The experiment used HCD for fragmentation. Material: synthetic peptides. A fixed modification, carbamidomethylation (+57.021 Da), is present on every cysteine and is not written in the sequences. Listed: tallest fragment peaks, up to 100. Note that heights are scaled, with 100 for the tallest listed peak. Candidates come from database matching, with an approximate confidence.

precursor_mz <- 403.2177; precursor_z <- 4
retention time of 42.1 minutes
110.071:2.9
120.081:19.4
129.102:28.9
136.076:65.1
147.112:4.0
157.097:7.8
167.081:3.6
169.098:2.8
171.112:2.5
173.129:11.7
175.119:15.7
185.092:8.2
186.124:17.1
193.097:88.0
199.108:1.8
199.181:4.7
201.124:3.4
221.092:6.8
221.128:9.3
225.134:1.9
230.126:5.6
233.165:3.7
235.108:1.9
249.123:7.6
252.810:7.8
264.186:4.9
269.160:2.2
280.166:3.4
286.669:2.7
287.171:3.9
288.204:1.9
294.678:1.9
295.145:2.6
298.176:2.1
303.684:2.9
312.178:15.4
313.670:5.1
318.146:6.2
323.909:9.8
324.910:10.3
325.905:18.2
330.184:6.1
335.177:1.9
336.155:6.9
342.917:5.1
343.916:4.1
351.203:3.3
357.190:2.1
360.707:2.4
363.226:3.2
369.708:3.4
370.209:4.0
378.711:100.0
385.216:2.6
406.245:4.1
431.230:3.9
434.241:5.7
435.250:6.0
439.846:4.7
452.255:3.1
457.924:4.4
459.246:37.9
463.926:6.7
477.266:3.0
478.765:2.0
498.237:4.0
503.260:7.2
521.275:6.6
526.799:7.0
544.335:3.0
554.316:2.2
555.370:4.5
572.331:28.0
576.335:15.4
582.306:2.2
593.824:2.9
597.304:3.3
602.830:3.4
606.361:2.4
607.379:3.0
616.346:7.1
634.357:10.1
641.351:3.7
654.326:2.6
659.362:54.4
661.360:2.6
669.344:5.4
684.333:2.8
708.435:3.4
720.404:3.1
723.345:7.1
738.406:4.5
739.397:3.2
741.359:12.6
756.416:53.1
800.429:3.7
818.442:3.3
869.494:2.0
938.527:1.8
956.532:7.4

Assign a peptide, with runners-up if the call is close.
GYGKTFSLPSLFHR - very strong, 99%

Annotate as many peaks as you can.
{"y(1)": 175.119, "y(2)": 312.178, "y(3)": 459.246, "y(3)^2": 230.126, "y(4)": 572.331, "y(4)^2": 286.669, "y(5)": 659.362, "y(5)^2": 330.184, "y(6)": 756.416, "y(6)^2": 378.711, "y(6)^3": 252.810, "y(7)": 869.494, "y(7)^2": 435.250, "y(8)": 956.532, "y(8)^2": 478.765, "y(10)^2": 602.830, "y(12)^3": 463.926, "b(2)": 221.092, "b(6)": 654.326, "b(7)": 741.359, "y(4)-18": 554.316, "y(5)-18": 641.351, "y(6)-18": 738.406, "y(6)-18^2": 369.708, "y(8)-18": 938.527, "y(10)-18^2": 593.824, "b(7)-18": 723.345, "a(2)": 193.097, "internal-PS-28": 157.097, "internal-PS-18": 167.081, "internal-SL-28": 173.129, "internal-PS": 185.092, "internal-GK": 186.124, "internal-SL": 201.124, "internal-TF-28": 221.128, "internal-FS": 235.108, "internal-TF": 249.123, "internal-GKT-18": 269.160, "internal-SLP-18": 280.166, "internal-GKT": 287.171, "internal-SLP": 298.176, "internal-TFS-18": 318.146, "internal-TFS": 336.155, "internal-GKTF": 434.241, "internal-PSLFH": 582.306, "imm. H": 110.071, "imm. F": 120.081, "imm. Y": 136.076}